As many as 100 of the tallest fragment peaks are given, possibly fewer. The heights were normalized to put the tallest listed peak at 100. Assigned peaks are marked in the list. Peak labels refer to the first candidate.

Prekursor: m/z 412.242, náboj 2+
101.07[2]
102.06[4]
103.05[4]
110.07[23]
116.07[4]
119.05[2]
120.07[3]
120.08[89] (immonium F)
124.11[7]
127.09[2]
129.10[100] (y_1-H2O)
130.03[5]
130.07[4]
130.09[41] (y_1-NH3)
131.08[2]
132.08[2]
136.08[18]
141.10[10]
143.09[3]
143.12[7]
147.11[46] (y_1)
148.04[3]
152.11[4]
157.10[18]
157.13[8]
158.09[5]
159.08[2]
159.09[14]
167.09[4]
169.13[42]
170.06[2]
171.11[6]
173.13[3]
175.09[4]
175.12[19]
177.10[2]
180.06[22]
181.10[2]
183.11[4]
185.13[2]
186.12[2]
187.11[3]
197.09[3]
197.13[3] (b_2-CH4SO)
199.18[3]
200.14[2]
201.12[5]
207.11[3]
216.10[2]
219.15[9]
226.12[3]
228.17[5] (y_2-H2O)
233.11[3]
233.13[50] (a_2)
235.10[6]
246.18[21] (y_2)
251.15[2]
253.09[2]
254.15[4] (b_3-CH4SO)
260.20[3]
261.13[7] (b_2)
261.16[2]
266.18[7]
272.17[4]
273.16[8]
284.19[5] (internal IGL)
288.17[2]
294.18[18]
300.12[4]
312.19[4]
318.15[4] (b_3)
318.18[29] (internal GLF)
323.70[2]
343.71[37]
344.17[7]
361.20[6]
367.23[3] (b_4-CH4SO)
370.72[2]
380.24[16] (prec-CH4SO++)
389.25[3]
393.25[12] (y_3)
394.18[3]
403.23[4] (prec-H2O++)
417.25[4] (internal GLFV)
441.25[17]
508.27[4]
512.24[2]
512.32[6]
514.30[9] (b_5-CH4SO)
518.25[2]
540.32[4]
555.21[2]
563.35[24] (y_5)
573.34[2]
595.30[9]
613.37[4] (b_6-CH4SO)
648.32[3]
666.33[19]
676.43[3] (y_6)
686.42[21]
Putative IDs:
1) M(+15.99)IGLFVK: 99%
Formula: C39H66N8O9S
Monoisotopic mass: 822.4673 Da
Bond coverage: 6 of 6
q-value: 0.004
Measured neutral mass: 822.469 Da
Residues the ladder does not order: none

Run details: The protease here was trypsin. Mass spectrometer: Q Exactive. Fragmentation method: HCD.